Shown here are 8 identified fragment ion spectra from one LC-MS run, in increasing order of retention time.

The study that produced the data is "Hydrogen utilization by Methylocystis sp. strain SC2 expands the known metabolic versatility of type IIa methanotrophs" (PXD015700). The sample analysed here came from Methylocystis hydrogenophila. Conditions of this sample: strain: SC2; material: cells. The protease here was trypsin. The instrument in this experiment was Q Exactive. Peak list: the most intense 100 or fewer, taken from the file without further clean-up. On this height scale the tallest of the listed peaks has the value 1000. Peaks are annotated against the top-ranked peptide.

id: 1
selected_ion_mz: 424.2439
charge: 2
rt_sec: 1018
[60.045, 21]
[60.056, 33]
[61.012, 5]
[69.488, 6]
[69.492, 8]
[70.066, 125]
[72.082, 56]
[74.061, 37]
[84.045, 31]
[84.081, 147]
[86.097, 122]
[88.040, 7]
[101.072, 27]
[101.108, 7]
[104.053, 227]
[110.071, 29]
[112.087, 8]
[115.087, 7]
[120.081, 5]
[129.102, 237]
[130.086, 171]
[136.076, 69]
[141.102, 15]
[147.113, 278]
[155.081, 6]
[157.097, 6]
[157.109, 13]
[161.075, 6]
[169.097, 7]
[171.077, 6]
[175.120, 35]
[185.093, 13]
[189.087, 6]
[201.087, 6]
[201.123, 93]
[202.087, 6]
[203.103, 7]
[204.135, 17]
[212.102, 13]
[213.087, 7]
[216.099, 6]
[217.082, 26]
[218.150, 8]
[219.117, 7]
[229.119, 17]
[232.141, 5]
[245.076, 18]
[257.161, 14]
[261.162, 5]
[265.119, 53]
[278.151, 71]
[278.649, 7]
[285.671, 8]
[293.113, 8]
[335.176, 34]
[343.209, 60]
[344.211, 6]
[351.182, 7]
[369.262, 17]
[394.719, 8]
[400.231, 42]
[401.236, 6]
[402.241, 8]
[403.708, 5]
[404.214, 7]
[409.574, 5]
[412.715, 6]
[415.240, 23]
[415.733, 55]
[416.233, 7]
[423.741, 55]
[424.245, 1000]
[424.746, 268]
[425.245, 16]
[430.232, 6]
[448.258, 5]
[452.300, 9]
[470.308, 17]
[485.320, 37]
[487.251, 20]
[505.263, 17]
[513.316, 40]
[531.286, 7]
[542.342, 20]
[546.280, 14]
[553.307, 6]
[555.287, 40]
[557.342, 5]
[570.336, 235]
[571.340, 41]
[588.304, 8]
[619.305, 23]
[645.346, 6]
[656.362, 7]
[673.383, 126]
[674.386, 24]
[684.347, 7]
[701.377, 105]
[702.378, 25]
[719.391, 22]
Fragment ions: precursor^2+ at 424.245, y1 at 147.113, precursor^2+ 13C at 424.746, y1-18 at 129.102, b6 at 570.336, imm(M) at 104.053, y1-17 at 130.086, imm(K-17) at 84.081, a7 at 673.383, imm(L/I) at 86.097, b7 at 701.377, y2 at 278.151, precursor-17^2+ at 415.733, b4 at 400.231, b6 13C at 571.340, b5 at 513.316, imm(T) at 74.061, a5 at 485.320, y3 at 335.176, b7 13C at 702.378, a7 13C at 674.386, precursor-18^2+ at 415.240, a6 at 542.342, precursor^2+ 13C2 at 425.245, b5^2+ at 257.161, b6^2+ at 285.671, imm(R-17) at 112.087, imm(K) at 101.108, precursor-17^2+ 13C at 416.233, b7-17 at 684.347, b6-17 at 553.307, b4 13C at 401.236, y4 at 448.258
Proposed peptide: RATALGMK [probable]
Protein match: D-2-hydroxyacid dehydrogenase (F7D13_11770, A0ABX6EJZ0); Residues: 164-171; Observed mass: 846.473 Da

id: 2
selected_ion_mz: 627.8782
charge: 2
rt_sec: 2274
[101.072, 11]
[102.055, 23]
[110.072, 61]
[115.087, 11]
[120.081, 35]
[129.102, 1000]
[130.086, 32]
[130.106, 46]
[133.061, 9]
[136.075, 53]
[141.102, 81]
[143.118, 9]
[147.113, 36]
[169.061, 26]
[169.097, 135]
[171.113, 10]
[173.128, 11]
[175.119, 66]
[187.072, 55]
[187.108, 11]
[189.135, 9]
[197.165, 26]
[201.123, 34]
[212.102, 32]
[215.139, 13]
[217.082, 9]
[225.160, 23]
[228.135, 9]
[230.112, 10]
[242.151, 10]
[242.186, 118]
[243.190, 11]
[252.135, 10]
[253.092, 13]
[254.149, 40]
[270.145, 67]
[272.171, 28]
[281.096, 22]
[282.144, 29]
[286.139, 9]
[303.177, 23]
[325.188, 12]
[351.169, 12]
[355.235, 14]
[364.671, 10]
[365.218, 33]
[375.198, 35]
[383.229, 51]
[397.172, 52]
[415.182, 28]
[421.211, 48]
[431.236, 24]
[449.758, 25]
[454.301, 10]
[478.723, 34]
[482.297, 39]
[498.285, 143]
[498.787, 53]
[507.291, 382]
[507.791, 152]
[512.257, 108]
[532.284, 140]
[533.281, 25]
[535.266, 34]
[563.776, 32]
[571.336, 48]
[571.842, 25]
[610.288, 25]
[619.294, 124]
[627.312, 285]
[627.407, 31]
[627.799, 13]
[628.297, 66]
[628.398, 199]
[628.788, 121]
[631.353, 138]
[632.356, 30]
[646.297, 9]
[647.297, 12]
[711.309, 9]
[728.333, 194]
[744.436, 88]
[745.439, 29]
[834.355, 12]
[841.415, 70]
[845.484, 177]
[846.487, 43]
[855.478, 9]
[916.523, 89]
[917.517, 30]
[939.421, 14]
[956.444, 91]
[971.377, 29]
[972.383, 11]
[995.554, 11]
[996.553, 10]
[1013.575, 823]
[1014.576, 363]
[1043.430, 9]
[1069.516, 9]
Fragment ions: y10 at 1013.575, y10^2+ at 507.291, y10 13C at 1014.576, y8 at 845.484, y10^2+ 13C at 507.791, y10-18^2+ at 498.285, y5 at 532.284, y6 at 631.353, int(PA) at 169.097, b2 at 242.186, y9 at 916.523, y7 at 744.436, int(PA-28) at 141.102, int(PAT) at 270.145, y1 at 175.119, y10-18^2+ 13C at 498.787, int(PATL) at 383.229, y11^2+ at 571.336, y8 13C at 846.487, int(PATLV) at 482.297, int(VT) at 201.123, int(TQ-18) at 212.102, y6 13C at 632.356, y7 13C at 745.439, y9-18^2+ at 449.758, y11^2+ 13C at 571.842, y4 at 431.236, y3 at 303.177, b2-17 at 225.160, int(TL) at 215.139, int(VT-28) at 173.128, b2 13C at 243.190, imm(Q) at 101.072, int(TQ) at 230.112, int(PAT-18) at 252.135
Proposed peptide: LKPATLVTQAGR [confident]
Protein match: Cystathionine beta-lyase (metC, A0ABX6EDY7); Residues: 12-23; Observed mass: 1253.742 Da

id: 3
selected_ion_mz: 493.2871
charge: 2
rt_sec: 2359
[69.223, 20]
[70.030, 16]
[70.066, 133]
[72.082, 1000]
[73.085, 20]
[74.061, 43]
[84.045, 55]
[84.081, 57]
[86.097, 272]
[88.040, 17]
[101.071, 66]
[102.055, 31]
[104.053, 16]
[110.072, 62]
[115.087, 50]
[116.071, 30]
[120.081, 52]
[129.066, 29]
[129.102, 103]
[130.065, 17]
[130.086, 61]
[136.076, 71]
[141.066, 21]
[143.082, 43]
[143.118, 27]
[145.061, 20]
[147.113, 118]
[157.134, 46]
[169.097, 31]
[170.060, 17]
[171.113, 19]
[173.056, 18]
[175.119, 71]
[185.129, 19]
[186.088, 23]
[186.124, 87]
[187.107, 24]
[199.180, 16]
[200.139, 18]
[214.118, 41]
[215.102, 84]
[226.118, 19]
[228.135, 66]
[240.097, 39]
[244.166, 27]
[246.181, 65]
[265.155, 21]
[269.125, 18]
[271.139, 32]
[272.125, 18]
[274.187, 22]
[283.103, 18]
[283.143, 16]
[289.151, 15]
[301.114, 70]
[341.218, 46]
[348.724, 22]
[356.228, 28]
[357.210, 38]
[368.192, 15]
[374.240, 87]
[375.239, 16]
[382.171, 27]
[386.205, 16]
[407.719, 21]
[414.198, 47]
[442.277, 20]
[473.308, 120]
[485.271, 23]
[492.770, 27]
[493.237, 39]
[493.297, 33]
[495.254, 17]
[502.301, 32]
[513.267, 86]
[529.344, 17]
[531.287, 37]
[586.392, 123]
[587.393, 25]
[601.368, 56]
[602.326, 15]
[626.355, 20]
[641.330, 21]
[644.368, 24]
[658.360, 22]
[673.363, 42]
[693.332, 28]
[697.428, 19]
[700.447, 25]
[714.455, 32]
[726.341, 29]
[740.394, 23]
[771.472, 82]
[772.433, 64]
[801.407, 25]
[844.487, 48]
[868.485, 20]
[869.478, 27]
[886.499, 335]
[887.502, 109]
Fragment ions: imm(V) at 72.082, y8 at 886.499, imm(L/I) at 86.097, y5 at 586.392, y4 at 473.308, y1 at 147.113, y8 13C at 887.502, y1-18 at 129.102, y3 at 374.240, b5 at 513.267, b2 at 215.102, y7 at 771.472, int(DGQ) at 301.114, int(VQ) at 228.135, imm(Q) at 101.071, y2 at 246.181, y1-17 at 130.086, imm(K-17) at 84.081, imm(Q-17) at 84.045, int(DGQL) at 414.198, int(QLV) at 341.218, y3-17 at 357.210, y6 at 714.455, y3-18 at 356.228, b4-18 at 382.171, y8-17 at 869.478, y5 13C at 587.393, a2 at 187.107, int(GQ) at 186.088, b7 at 740.394, a5 at 485.271, int(DG-28) at 145.061, imm(V) 13C at 73.085, y8-18 at 868.485, y6-17 at 697.428, int(VQ-28) at 200.139, b3 at 272.125, int(DG) at 173.056, imm(D) at 88.040, b5-18 at 495.254, y3 13C at 375.239
Proposed peptide: VDGQLVQVK [confident]
Protein match: Large ribosomal subunit protein uL6 (rplF, A0ABX6EKT1); Residues: 19-27; Observed mass: 984.560 Da

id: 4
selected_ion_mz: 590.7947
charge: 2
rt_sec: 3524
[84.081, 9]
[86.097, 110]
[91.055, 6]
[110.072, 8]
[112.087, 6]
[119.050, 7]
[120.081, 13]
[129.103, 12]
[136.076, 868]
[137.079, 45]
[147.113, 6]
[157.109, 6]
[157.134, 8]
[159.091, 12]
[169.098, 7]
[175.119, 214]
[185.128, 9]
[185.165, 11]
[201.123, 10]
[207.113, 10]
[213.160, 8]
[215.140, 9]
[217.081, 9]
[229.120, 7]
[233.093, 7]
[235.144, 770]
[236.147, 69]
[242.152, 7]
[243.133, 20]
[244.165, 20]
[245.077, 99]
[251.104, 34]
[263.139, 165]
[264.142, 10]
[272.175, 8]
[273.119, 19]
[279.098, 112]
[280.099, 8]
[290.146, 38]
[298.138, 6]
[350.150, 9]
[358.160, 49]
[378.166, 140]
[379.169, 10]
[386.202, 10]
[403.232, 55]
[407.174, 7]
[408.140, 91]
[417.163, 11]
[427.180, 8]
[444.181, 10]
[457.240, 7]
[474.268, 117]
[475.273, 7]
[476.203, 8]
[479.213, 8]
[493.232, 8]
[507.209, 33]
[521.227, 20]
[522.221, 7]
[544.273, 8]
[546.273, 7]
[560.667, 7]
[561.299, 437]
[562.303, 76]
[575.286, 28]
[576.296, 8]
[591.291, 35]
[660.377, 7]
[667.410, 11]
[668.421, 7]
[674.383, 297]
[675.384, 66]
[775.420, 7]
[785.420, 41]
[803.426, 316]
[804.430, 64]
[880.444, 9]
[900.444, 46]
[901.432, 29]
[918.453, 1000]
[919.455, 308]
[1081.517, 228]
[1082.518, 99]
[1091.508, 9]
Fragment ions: y8 at 918.453, imm(Y) at 136.076, a2 at 235.144, y5 at 561.299, y7 at 803.426, y8 13C at 919.455, y6 at 674.383, y9 at 1081.517, y1 at 175.119, b2 at 263.139, b3 at 378.166, y4 at 474.268, int(YD) at 279.098, imm(L/I) at 86.097, int(DE) at 245.077, y9 13C at 1082.518, int(YDE) at 408.140, y5 13C at 562.303, a2 13C at 236.147, y6 13C at 675.384, y7 13C at 804.430, y3 at 403.232, int(DEL) at 358.160, y8-18 at 900.444, imm(Y) 13C at 137.079, y7-18 at 785.420, y2 at 290.146, int(YD-28) at 251.104, b4 at 507.209, y8-17 at 901.432, int(YDEL) at 521.227, int(EL) at 243.133, y2-17 at 273.119, y3-17 at 386.202, b3 13C at 379.169, b2 13C at 264.142, int(LS) at 201.123, int(AL) at 185.128, int(EL-28) at 215.140, int(DE-28) at 217.081, a4 at 479.213, y5-17 at 544.273, int(AL-28) at 157.134, int(YD) 13C at 280.099, y4-17 at 457.240, y4 13C at 475.273, int(LD) at 229.120, imm(R-17) at 112.087, y1-18 at 157.109
Proposed peptide: VYDELSALDR [confident]
Protein match: Uncharacterized protein (EHO51_03495, A0A3G8M3I9); Residues: 44-53; Observed mass: 1179.575 Da

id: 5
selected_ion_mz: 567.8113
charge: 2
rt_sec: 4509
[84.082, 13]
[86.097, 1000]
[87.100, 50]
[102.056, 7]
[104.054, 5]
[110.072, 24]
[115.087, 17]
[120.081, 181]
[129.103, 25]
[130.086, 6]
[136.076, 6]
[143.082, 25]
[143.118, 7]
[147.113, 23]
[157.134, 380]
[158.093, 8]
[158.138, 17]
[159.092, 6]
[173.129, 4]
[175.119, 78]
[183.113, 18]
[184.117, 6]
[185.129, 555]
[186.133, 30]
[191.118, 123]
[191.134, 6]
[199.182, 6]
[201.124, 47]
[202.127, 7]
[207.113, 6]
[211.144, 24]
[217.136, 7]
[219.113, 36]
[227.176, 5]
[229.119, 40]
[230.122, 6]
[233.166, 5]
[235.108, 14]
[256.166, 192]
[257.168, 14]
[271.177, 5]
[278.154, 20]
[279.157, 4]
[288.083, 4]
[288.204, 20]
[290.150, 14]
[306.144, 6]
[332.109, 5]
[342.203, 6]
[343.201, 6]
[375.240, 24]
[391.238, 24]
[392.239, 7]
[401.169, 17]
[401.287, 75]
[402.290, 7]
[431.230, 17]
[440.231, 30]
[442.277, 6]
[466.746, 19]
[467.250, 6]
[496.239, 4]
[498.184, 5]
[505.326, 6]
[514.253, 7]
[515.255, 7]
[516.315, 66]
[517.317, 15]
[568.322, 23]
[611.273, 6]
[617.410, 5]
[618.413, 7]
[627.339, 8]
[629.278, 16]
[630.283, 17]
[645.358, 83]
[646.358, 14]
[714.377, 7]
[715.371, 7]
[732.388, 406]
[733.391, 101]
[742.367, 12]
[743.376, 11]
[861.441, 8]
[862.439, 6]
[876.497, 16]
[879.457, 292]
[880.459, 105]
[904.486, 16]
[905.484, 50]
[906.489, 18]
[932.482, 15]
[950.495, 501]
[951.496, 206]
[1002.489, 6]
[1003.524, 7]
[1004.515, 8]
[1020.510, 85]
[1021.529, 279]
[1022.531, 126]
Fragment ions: imm(L/I) at 86.097, b2 at 185.129, y8 at 950.495, y6 at 732.388, a2 at 157.134, y7 at 879.457, y9 at 1021.529, y8 13C at 951.496, b3 at 256.166, imm(F) at 120.081, y9 13C at 1022.531, int(AF-28) at 191.118, y7 13C at 880.459, y6 13C at 733.391, y5 at 645.358, y1 at 175.119, y3 at 401.287, y4 at 516.315, imm(L/I) 13C at 87.100, int(AF) at 219.113, b2 13C at 186.133, y7^2+ at 440.231, int(AA) at 143.082, y2 at 288.204, y8-18^2+ at 466.746, a2 13C at 158.138, y7-18^2+ at 431.230, int(AA-28) at 115.087, y4 13C at 517.317, y8-18 at 932.482, y5 13C at 646.358, int(FS) at 235.108, int(AAF) at 290.150, b3 13C at 257.168, y9-17 at 1004.515, y1-17 at 158.093, y7-18 at 861.441, y3 13C at 402.290, imm(E) at 102.056, y9-18 at 1003.524, y6-18 at 714.377, y8-18^2+ 13C at 467.250, int(FS-28) at 207.113, int(DLL) at 342.203, int(LL-28) at 199.182, int(AFS) at 306.144, y7-18 13C at 862.439, int(SED) at 332.109, y2-17 at 271.177, int(LL) at 227.176
Proposed peptide: IAAFSEDLLR [confident]
Observed mass: 1133.608 Da
Likely also present: IDGDDLLIMK/2 at m/z 566.80, with y1 at 147.113, b2 at 229.119, y2 at 278.154, y3 at 391.238, b4 at 401.169, y5 at 617.410, b6 at 629.278, b7 at 742.367, y8 at 904.486

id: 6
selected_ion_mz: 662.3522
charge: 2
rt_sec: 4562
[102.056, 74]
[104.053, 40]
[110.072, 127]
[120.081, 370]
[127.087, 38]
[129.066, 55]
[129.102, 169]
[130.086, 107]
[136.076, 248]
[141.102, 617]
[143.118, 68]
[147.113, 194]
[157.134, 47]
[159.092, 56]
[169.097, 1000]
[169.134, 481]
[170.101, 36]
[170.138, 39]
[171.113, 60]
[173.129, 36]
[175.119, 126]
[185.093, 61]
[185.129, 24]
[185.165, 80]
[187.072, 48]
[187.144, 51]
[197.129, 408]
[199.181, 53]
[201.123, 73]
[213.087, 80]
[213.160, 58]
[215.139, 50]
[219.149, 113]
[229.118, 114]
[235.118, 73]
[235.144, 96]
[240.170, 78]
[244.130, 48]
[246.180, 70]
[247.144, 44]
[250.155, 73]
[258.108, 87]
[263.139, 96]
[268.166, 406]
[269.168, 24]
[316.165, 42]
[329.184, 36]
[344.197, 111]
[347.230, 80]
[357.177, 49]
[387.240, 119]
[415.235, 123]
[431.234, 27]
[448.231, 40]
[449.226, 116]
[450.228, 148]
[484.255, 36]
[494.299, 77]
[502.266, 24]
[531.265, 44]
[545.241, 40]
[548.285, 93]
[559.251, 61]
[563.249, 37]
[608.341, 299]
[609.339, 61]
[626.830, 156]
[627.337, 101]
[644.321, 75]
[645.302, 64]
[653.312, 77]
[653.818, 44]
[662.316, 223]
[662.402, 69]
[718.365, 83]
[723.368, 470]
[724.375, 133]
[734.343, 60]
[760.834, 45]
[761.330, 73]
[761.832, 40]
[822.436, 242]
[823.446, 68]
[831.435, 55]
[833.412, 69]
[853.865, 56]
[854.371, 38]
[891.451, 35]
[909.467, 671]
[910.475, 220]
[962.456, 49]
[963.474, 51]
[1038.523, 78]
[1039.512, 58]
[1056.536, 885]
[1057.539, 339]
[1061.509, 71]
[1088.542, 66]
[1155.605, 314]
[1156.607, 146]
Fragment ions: b2 at 169.097, y9 at 1056.536, y8 at 909.467, a2 at 141.102, int(PV-28) at 169.134, y6 at 723.368, int(PV) at 197.129, b3 at 268.166, imm(F) at 120.081, y9 13C at 1057.539, y10 at 1155.605, y5 at 608.341, y7 at 822.436, y8 13C at 910.475, y1 at 147.113, y1-18 at 129.102, y11^2+ at 626.830, y10 13C at 1156.607, y6 13C at 724.375, b4 at 415.235, a4 at 387.240, int(VF-28) at 219.149, int(PVF) at 344.197, y1-17 at 130.086, y11^2+ 13C at 627.337, y3 at 347.230, a3 at 240.170, y9-18 at 1038.523, y4 at 494.299, b3-18 at 250.155, int(TV) at 201.123, y2 at 246.180, y7 13C at 823.446, y5 13C at 609.339, y9-17 at 1039.512, int(VF) at 247.144, int(PV-28) 13C at 170.138, int(TV-28) at 173.129, b2 13C at 170.101, b5-18 at 484.255, y8-18 at 891.451, b5 at 502.266, b3 13C at 269.168
Proposed peptide: APVFSVDNFTVK [confident]
Protein match: Nitrous-oxide reductase (nosZ, A0A9W6GZE9); Residues: 556-567; Observed mass: 1322.690 Da

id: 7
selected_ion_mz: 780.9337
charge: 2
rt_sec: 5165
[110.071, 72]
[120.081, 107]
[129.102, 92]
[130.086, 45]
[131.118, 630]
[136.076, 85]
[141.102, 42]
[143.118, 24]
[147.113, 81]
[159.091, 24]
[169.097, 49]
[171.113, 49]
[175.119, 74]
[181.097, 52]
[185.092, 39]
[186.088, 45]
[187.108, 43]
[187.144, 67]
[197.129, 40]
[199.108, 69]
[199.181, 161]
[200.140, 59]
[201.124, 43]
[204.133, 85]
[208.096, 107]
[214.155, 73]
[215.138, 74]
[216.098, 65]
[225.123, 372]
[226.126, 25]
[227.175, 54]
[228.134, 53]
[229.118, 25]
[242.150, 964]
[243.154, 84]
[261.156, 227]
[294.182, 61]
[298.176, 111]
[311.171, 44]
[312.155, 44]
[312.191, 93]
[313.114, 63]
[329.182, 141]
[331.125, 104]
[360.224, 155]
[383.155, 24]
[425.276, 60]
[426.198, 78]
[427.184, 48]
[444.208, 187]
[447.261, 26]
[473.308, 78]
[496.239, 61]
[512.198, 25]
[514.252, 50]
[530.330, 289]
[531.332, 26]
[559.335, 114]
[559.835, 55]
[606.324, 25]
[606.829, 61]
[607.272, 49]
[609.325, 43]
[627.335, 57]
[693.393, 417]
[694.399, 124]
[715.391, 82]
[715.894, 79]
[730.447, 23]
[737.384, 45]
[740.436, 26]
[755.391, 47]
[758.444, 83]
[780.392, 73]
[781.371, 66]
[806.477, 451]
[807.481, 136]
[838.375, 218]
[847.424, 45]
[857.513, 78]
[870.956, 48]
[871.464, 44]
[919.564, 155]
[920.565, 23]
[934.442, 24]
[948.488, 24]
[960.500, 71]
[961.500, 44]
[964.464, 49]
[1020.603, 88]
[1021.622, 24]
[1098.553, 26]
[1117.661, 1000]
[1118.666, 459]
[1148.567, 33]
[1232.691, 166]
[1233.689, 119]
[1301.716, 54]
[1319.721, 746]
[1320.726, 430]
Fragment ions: y11 at 1117.661, b2 at 242.150, y13 at 1319.721, y11 13C at 1118.666, y8 at 806.477, y13 13C at 1320.726, y7 at 693.393, b2-17 at 225.123, y6 at 530.330, y3 at 261.156, b4 at 444.208, y12 at 1232.691, int(II-28) at 199.181, y9 at 919.564, y4 at 360.224, b3 at 329.182, y8 13C at 807.481, y7 13C at 694.399, y12 13C at 1233.689, y11^2+ at 559.335, int(QSD) at 331.125, int(PTI) at 312.191, y1-18 at 129.102, y10 at 1020.603, imm(Y) at 136.076, y2 at 204.133, b2 13C at 243.154, y14-18^2+ at 715.391, y1 at 147.113, y14-18^2+ 13C at 715.894, b4-18 at 426.198, y5 at 473.308, int(TI) at 215.138, a2 at 214.155, int(PT) at 199.108, int(TI-28) at 187.144, int(QS) at 216.098, int(QSD-18) at 313.114, int(PTI-18) at 294.182, int(PTII) at 425.276, y11^2+ 13C at 559.835, int(II) at 227.175, y13-18 at 1301.716, int(PT-18) at 181.097, int(GL) at 171.113, b4-17 at 427.184, b7 at 755.391, b7-18 at 737.384, y1-17 at 130.086, b3-17 at 312.155, b3-18 at 311.171, y2-17 at 187.108, int(TI-18) at 197.129, int(IIYG) at 447.261, y6 13C at 531.332, b2-17 13C at 226.126, int(GL-28) at 143.118, y9 13C at 920.565
Proposed peptide: LQSDPTIIYGLVGGK [confident]
Observed mass: 1559.853 Da

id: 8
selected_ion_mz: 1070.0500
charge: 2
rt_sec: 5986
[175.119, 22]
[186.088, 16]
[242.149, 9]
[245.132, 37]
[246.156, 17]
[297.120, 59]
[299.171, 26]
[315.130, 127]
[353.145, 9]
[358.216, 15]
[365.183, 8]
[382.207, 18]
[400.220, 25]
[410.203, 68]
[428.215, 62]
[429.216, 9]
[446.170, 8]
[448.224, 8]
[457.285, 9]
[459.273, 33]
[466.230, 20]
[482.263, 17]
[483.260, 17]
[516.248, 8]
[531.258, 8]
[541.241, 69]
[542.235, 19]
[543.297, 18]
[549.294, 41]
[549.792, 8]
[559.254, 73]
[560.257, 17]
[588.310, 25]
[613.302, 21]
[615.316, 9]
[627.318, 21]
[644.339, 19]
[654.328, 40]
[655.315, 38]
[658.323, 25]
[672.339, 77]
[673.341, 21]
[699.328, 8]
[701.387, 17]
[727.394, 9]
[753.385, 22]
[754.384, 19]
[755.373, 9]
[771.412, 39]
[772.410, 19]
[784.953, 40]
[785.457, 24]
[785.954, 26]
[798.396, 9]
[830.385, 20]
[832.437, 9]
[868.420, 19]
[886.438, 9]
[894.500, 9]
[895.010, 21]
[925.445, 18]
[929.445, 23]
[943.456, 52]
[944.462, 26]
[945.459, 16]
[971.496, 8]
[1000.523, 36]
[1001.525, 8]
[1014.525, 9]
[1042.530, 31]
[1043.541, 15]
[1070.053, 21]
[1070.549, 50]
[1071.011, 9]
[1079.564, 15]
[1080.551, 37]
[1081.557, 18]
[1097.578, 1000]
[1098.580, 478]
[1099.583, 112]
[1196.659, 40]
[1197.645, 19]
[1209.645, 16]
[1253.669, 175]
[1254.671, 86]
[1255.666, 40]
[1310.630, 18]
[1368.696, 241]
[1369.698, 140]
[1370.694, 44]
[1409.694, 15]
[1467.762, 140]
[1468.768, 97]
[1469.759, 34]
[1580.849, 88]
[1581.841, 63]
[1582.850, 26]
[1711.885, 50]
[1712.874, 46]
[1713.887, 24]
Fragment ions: y10 at 1097.578, y10 13C at 1098.580, y13 at 1368.696, y12 at 1253.669, y14 at 1467.762, y13 13C at 1369.698, b3 at 315.130, y10 13C2 at 1099.583, y14 13C at 1468.768, y15 at 1580.849, y12 13C at 1254.671, b6 at 672.339, b5 at 559.254, b5-18 at 541.241, b4-18 at 410.203, y15 13C at 1581.841, b4 at 428.215, b3-18 at 297.120, b9 at 943.456, y16 at 1711.885, precursor^2+ 13C at 1070.549, y16 13C at 1712.874, y13 13C2 at 1370.694, y10^2+ at 549.294, b6-18 at 654.328, y12 13C2 at 1255.666, b7 at 771.412, b6-17 at 655.315, y10-17 at 1080.551, int(IM) at 245.132, y9 at 1000.523, y4 at 459.273, b10 at 1042.530, y15 13C2 at 1582.850, b9 13C at 944.462, int(GQI) at 299.171, a4 at 400.220, y5 at 588.310, y16 13C2 at 1713.887, y1 at 175.119, precursor^2+ at 1070.053, b6 13C at 673.341, b7 13C at 772.410, b8-18 at 868.420, b9-18 at 925.445, y10-17 13C at 1081.557, b5 13C at 560.257, y2 at 246.156, int(GQ) at 186.088, b9 13C2 at 945.459, b10 13C at 1043.541, int(IML) at 358.216, y10-18 at 1079.564, y7 at 832.437, b8 at 886.438, int(QI) at 242.149, int(IMLV) at 457.285, b4 13C at 429.216, a10 at 1014.525, y10^2+ 13C at 549.792, y9 13C at 1001.525, a5 at 531.258
Proposed peptide: EGQIMLVDGVPPAMIENVAR [confident]
Observed mass: 2138.085 Da